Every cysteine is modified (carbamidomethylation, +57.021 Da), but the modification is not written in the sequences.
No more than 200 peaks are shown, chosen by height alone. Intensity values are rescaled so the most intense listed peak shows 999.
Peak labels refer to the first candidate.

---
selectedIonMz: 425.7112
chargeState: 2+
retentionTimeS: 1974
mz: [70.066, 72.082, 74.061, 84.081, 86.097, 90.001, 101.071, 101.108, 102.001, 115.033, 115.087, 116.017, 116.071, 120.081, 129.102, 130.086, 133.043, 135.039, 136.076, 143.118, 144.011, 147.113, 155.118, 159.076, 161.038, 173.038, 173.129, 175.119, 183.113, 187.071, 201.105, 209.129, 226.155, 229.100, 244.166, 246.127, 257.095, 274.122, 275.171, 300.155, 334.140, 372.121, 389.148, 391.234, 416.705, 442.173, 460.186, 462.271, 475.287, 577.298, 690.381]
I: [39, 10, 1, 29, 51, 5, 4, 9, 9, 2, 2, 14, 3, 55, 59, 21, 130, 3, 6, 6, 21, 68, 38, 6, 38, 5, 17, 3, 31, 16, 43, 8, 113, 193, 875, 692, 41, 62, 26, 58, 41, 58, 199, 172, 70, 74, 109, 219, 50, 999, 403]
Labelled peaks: y1 +K 147.113, y2 +P 244.166, y3 +F 391.234, y4 +A 462.271, y5 +D 577.298, y6 +L 690.381, b2 +CL 274.122, b3 +D 389.148, b4 +A 460.186, y1-H2O 129.102, y1-NH3 130.086, y2-H2O 226.155, b4-H2O 442.173, a1 133.043, a2 246.127, precursor-H2O^2 416.705, DA-CO internal 159.076, DA internal 187.071, LDA internal 300.155, DAF internal 334.140, P immonium 70.066, K-NH3 immonium 84.081, L/I immonium 86.097, K immonium 101.108, F immonium 120.081
Match: CLDAFPK (very high, 99%)
Mods: only the fixed ones; Molecular formula: C38H59N9O11S; Theoretical neutral mass: 849.4055 Da; Mass error: +2.8 ppm; Explained intensity: 88%; Cleavages seen: 6 of 6; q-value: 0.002; Observed mass: 849.408 Da

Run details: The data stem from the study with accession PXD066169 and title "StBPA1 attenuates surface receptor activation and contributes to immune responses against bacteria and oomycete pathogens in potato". Sample from Solanum tuberosum. The study examines how the potato immune regulator StBPA1 controls pattern-recognition receptor signalling and resistance to bacterial wilt and late blight. This run is an in vitro kinase assay in which recombinant GST-StBPA was incubated with the MBP-StBAK1 kinase domain, and phosphorylation sites on StBPA were mapped by LC-MS/MS. Conditions of this sample: material: recombinant protein (GST-StBPA) in vitro kinase reaction; treatment: MBP-StBAK1 kinase domain. Proteolysis: trypsin. Data acquired on Q Exactive.